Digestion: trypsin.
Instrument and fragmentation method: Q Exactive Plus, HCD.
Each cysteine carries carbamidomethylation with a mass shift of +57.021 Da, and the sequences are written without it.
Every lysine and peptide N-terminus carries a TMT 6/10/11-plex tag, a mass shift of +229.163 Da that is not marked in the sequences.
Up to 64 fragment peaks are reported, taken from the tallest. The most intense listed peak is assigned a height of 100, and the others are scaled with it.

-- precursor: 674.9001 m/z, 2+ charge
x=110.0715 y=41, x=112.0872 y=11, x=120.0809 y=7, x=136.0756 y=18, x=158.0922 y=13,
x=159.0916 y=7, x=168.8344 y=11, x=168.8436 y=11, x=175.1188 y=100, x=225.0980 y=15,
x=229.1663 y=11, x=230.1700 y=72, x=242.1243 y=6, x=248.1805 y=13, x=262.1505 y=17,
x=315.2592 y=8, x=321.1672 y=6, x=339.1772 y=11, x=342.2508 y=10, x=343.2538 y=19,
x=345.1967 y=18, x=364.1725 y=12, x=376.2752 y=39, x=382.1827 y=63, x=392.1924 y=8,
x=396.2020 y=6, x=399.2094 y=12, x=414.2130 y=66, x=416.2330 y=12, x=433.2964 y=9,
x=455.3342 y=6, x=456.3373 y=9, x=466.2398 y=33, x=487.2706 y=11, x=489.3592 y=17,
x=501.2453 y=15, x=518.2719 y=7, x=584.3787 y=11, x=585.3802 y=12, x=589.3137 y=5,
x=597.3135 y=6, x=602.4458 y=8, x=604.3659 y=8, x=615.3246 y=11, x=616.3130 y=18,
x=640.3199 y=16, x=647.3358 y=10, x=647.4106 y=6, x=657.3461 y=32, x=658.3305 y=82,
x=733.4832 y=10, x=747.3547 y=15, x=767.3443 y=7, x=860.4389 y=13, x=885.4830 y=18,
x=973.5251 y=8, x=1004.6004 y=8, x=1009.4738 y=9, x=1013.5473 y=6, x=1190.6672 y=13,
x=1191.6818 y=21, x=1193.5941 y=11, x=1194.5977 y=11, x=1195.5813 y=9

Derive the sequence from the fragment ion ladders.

Given a precursor m/z of 674.9001 and a charge of 2+, the neutral mass equals 1347.786 Da.

In the y series, reading runs from the C-terminus and begins at water plus a proton (19.018):
y1 376.2752: +357.2574 = K(+229.16)
y2 489.3592: +113.0840 = L/I
y3 602.4458: +113.0866 = L/I
y4 733.4832: +131.0374 = M
y? 1004.6004: +271.1172 = tentatively D + R, order unknown
Final y -> MH+: 344.19 = tentatively D, after taking off the terminal +229.16

Beginning at a proton (1.007), read the b ions from the N-terminus:
b1 345.1967: +344.1894 = tentatively D, after taking off the terminal +229.16
b2 416.2330: +71.0363 = A
b3 487.2706: +71.0376 = A
b4 616.3130: +129.0424 = E
b5 747.3547: +131.0417 = M
b6 860.4389: +113.0842 = L/I
b7 973.5251: +113.0862 = L/I
Going from the last b ion to the whole peptide (MH+ minus water): 357.26 = K(+229.16)

Result: (344.1894 Da)AAEMLLK, incomplete where a mass is shown. I and L are not distinguished.

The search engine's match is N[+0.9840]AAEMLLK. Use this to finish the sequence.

[+229.1629]-N[+0.9840] weighs 344.190, for the gap of 344.1894.
The peptide's calculated mass is 1347.784 Da.

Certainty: high, 99%
Assigned peaks:
tag ion: 230.1700
b1: 345.1967
y1: 376.2752
b2-NH3: 399.2094
b2: 416.2330
b3: 487.2706
y2: 489.3592
y3: 602.4458
b4: 616.3130
y4: 733.4832
b5: 747.3547
b6: 860.4389
b7: 973.5251
y7: 1004.6004